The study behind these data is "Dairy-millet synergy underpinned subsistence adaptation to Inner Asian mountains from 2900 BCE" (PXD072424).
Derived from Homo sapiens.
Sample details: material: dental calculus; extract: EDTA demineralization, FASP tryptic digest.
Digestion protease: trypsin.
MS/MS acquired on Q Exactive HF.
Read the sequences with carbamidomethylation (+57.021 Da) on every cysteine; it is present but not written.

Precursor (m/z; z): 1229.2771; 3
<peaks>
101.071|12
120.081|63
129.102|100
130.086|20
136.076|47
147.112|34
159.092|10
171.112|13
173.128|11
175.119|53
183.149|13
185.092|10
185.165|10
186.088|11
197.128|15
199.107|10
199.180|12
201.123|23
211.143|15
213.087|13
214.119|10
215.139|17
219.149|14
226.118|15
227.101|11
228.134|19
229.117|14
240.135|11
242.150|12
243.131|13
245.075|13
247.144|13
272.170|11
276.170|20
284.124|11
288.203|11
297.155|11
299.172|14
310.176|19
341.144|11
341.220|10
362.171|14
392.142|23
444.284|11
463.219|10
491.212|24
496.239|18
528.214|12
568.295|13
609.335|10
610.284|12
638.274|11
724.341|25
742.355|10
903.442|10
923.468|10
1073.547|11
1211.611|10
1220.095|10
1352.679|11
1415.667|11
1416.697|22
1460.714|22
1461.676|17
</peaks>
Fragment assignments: {"129.10": "y1-H2O", "120.08": "immonium F", "136.08": "immonium Y", "147.11": "y1", "491.21": "b4", "392.14": "internal FDE", "1460.71": "y24^2", "130.09": "y1-NH3", "310.18": "y2", "496.24": "y4", "362.17": "b3", "299.17": "internal QLG", "219.15": "a2", "568.30": "internal PLVEE", "247.14": "b2", "101.07": "immonium Q", "341.14": "internal PQN[+0.9840]", "463.22": "a4"}
Best candidate: VFDEFKPLVEEPQN[+0.9840]LIKQN[+0.9840]CELFEQLGEYK - very low, 15% / VFDEFKPLVEEPQ[+0.9840]NLIKQN[+0.9840]CELFEQLGEYK - very low, 10% / VFDEFKPLVEEPQNLIKQ[+0.9840]N[+0.9840]CELFEQLGEYK - very low, 10% / VFDEFKPLVEEPQN[+0.9840]LIKQ[+0.9840]NCELFEQLGEYK - very low, 10%
Too few site-determining ions to place the modification firmly.
Observed mass: 3684.809 Da